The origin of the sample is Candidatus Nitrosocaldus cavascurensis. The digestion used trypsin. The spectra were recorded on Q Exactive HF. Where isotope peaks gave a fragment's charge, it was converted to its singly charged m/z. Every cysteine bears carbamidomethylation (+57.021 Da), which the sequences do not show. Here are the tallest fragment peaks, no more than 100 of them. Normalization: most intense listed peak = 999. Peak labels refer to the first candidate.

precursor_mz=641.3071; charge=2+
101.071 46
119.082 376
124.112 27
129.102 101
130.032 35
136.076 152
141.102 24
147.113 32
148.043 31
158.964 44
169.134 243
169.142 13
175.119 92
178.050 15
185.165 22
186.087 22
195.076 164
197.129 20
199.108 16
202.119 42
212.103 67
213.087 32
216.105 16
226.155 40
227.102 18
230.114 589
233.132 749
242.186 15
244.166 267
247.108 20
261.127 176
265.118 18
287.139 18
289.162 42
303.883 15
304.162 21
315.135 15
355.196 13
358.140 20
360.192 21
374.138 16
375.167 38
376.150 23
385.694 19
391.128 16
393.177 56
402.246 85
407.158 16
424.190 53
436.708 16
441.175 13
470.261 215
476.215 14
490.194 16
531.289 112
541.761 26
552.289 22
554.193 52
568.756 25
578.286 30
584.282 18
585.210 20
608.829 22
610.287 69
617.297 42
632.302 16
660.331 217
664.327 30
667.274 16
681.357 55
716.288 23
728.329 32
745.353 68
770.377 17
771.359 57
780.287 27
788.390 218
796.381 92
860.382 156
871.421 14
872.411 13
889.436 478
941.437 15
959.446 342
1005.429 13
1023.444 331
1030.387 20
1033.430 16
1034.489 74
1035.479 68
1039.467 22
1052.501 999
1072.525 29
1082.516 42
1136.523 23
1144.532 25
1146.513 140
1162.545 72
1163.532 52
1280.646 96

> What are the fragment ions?
y1 +R 175.119 | y2 +N 289.162 | y3 +L 402.246 | y4 +E 531.289 | y5 +E 660.331 | y6 +Q 788.390 | y7 +T 889.436 | y8 +Y 1052.501 | b2 +TQ 230.114 | b3 +Y 393.177 | y6-H2O 770.377 | y6-NH3 771.359 | y6-H2O^2 385.694 | y7-H2O 871.421 | y7-NH3 872.411 | y7-NH3^2 436.708 | y8-H2O 1034.489 | y8-NH3 1035.479 | y9-H2O 1162.545 | y9-NH3 1163.532 | b2-H2O 212.103 | b2-NH3 213.087 | b3-H2O 375.167 | b3-NH3 376.150 | b4-H2O 476.215 | a2 202.119 | precursor-H2O^2 632.302 | int(YT-H2O) 247.108 | int(YT) 265.118 | immonium Q 101.071 | immonium Y 136.076

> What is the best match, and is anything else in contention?
TQYTQEELNR (very high, 99%)

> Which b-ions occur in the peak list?
b2 and b3.